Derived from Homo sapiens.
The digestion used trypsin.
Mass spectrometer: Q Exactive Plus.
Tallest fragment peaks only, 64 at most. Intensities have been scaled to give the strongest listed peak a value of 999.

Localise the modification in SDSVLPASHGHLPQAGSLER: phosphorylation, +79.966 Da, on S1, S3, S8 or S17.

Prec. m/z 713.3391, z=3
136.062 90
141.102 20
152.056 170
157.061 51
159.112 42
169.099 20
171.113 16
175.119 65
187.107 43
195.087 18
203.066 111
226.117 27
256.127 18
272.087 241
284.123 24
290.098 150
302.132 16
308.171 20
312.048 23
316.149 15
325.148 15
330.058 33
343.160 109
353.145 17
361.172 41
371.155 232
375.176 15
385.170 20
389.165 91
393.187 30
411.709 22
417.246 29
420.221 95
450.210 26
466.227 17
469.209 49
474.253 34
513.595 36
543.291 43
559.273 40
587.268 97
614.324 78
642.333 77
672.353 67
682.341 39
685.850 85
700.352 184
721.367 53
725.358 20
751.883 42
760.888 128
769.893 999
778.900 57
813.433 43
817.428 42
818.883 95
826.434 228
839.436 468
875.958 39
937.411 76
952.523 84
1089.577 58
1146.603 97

The modified residue is S17: SDSVLPASHGHLPQAGS[Phospho]LER. Ion(s) y8^2 at 469.209 and y8 at 937.411: match for S17, no match for S8. The evidence from b3 at 290.098, b4 at 389.165 and y15^2 at 818.883 fits S17 and not S3. On the basis of b2 at 203.066, b3 at 290.098 and y15^2 at 818.883, the site that fits is S17, not S1.

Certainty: very high, 99%
Peak labels: 175.119 is y1, 417.246 is y3, 937.411 is y8, 469.209 is y8^2, 818.883 is y15^2, 203.066 is b2, 290.098 is b3, 389.165 is b4, 543.291 is y5-98, 614.324 is y6-98, 839.436 is y8-98, 420.221 is y8-98^2, 952.523 is y9-98, 1089.577 is y10-98, 1146.603 is y11-98, 642.333 is y12-98^2, 685.850 is y13-98^2, 721.367 is y14-98^2, 769.893 is y15-98^2, 826.434 is y16-98^2, 272.087 is b3-18, 371.155 is b4-18, 361.172 is a4, 141.102 is internal PA-28, 159.112 is internal SV-28, 169.099 is internal PA, 187.107 is internal SV, 195.087 is internal HG, 226.117 is internal PQ, 256.127 is internal PAS, 284.123 is internal DSV-18, 302.132 is internal DSV, 308.171 is internal GHL, 393.187 is internal PASH, 450.210 is internal PASHG, 587.268 is internal PASHGH